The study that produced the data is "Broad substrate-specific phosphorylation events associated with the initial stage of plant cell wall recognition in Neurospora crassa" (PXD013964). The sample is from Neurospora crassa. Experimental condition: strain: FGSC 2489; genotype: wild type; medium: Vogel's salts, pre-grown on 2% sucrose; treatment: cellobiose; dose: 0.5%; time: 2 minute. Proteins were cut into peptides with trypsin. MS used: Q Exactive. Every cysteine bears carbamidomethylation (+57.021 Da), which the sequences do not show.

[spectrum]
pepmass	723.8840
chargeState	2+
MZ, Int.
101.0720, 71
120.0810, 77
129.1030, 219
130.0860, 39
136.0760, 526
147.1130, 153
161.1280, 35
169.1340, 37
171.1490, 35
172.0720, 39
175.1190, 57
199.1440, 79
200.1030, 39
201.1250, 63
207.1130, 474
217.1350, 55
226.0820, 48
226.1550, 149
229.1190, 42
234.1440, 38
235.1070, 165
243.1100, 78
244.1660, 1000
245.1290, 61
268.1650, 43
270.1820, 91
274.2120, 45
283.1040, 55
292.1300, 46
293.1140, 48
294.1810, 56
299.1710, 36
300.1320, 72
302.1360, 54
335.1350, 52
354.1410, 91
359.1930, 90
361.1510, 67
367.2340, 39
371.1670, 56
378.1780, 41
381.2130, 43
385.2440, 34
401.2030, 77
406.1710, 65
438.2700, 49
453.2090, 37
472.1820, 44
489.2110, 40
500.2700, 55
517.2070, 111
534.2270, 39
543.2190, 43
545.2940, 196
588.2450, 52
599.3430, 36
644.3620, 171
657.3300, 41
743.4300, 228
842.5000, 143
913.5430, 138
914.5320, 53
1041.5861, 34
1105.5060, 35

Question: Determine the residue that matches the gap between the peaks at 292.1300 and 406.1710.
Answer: With a residue mass of 114.0429, asparagine (N) matches the gap of 114.0410.

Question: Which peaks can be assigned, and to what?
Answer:
* 147.1130 = y1 +K
* 244.1660 = y2 +P
* 359.1930 = y3 +D
* 545.2940 = y5 +SV
* 644.3620 = y6 +V
* 743.4300 = y7 +V
* 842.5000 = y8 +V
* 913.5430 = y9 +A
* 1041.5861 = y10 +Q
* 235.1070 = b2 +AY
* 292.1300 = b3 +G
* 406.1710 = b4 +N
* 534.2270 = b5 +Q
* 129.1030 = y1-18
* 130.0860 = y1-17
* 226.1550 = y2-18
* 517.2070 = b5-17
* 588.2450 = b6-17
* 207.1130 = a2
* 378.1780 = a4
* 171.1490 = int VV-28
* 172.0720 = int GN
* 199.1440 = int VV
* 200.1030 = int QA
* 243.1100 = int NQ
* 270.1820 = int AVV
* 299.1710 = int QAV
* 300.1320 = int GNQ
* 302.1360 = int SVD
* 335.1350 = int YGN
* 371.1670 = int GNQA
* 385.2440 = int VVVS
* 401.2030 = int VSVD
* 101.0720 = imm. Q
* 136.0760 = imm. Y

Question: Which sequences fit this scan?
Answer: AYGNQAVVVSVDPK (0.99)

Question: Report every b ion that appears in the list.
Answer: b2, b3, b4 and b5.

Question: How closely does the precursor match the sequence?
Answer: Against the calculated m/z of 723.8830, the error is +1.4 ppm.

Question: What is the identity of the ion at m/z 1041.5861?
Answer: m/z 1041.5861 is identified as y10, representing the last 10 residues (QAVVVSVDPK), charge 1+.